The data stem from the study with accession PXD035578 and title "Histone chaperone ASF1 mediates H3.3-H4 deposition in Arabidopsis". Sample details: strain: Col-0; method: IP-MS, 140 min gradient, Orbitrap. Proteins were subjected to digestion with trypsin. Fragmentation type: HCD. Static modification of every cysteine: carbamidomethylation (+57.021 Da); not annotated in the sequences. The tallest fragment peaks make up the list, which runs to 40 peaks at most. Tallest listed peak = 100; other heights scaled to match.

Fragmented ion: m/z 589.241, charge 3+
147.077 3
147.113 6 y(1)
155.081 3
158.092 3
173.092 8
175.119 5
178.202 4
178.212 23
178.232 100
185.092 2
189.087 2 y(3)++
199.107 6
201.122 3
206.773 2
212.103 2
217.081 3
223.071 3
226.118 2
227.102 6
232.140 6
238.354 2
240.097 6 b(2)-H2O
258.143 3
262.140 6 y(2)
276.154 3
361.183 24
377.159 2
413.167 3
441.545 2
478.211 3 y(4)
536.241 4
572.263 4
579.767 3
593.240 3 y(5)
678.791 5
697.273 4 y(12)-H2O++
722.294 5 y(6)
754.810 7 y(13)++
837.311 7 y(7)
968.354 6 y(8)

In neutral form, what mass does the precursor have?
The value is 1764.701 Da, the product of (m/z − 1.00728) and 3.

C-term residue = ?
Lysine, symbol K.

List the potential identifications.
EQPEADKMDEDTDDK
How sure: very high, 99%
Could also be: none

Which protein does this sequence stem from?
DEK domain-containing chromatin-associated protein 4 (DEK4, F4K4Y5), residues 90 to 104; number of other genes with the same peptide: 4.

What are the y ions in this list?
y1, y2, y3, y4, y5, y6, y7, y8 and y13.